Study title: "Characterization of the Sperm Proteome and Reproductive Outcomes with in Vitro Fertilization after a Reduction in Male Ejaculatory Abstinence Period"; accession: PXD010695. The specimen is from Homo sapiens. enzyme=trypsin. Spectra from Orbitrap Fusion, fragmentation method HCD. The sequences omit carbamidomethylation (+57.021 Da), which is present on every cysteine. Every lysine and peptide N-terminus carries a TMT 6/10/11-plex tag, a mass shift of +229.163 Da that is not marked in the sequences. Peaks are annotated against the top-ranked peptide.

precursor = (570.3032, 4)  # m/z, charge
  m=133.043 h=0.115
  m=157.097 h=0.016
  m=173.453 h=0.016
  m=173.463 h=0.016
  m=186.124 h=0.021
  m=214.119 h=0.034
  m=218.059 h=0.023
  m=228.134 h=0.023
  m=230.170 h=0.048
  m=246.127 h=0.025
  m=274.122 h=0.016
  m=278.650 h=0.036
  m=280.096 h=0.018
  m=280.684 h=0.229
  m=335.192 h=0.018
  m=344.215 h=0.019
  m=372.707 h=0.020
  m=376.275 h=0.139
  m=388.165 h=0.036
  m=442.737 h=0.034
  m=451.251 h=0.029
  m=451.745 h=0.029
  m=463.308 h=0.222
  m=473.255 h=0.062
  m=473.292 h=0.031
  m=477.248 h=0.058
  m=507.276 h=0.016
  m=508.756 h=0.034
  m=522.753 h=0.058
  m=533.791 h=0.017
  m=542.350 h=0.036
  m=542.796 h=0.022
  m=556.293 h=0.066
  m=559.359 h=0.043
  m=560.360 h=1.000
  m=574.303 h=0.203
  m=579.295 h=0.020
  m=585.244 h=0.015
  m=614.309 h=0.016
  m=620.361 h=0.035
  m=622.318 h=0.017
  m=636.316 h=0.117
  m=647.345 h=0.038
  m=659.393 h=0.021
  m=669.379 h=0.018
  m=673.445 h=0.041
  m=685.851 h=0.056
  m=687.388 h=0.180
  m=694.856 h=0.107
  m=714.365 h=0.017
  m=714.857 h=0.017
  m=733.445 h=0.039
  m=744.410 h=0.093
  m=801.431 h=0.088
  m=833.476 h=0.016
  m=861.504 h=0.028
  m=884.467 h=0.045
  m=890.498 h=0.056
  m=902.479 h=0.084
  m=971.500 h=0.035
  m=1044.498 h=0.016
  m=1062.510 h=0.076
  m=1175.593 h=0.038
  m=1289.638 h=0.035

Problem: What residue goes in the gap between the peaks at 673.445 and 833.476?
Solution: Difference 160.031, in line with cysteine (C) with carbamidomethylation (residue mass 160.031).

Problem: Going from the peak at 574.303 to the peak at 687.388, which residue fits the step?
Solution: The match is leucine or isoleucine (L/I): gap 113.085, residue mass 113.084.

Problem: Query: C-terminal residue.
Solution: The residue is lysine (K).

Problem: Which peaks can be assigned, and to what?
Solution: y3 560.360 | y3++ 280.684 | y2 463.308 | b3 574.303 | b4 687.388 | y1 376.275 | immonium C(cam) 133.043 | b5 744.410 | b6 801.431 | b7 902.479 | b8 1062.510 | b3-H2O 556.293 | b2 473.255 | y6 890.498 | whole tag 230.170 | b7-H2O 884.467 | y4 673.445 | b9 1175.593 | internal CLN 388.165 | y3-H2O 542.350 | b10 1289.638 | internal NV 214.119 | internal CL-CO 246.127 | internal GC 218.059 | internal LN 228.134 | a4 659.393 | internal NV-CO 186.124 | b1 344.215 | b4-H2O 669.379 | internal VG 157.097 | b8-H2O 1044.498 | internal CL 274.122 | y5 833.476

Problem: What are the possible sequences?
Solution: NETLGGTCLNVGCIPSK - almost certain

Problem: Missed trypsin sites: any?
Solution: No missed sites.

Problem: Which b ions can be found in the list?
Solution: b1, b2, b3, b4, b5, b6, b7, b8, b9 and b10.